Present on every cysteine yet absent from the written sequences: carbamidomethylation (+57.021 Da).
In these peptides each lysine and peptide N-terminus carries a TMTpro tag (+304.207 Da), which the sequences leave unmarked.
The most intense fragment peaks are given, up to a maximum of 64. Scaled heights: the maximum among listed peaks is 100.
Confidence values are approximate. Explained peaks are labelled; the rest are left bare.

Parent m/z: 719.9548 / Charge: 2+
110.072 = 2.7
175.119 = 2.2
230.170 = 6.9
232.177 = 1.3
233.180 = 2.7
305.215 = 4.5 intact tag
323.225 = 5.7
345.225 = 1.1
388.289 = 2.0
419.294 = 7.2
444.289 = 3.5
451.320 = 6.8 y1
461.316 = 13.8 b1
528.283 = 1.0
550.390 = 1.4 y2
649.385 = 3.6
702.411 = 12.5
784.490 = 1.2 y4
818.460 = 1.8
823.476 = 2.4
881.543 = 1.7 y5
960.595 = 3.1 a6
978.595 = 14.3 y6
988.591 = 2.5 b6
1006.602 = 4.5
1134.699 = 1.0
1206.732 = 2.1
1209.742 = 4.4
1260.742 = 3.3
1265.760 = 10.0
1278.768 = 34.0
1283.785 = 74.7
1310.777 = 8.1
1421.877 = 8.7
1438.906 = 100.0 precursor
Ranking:
  RPPSFVK - fairly high, 90%
Mods: only the fixed ones; Chemical formula: C55[13C]14H113N13[15N]4O15; Monoisotopic mass: 1437.8953 Da; Precursor error: -0.2 ppm; Matched intensity: 42%; Bond coverage: 5 of 6; Species: Python bivittatus; Order not fixed by the main ion series: S4-F5

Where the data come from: The sample is from Python bivittatus. Conditions of this sample: material: heart ventricle tissue; mixed: pooled feeding timepoints (TMT multiplex). The proteins underwent trypsin digestion. Instrument: Q Exactive HF-X. Peaks come from MaxQuant's processed lists, in which most multiply charged fragments are given as 1+.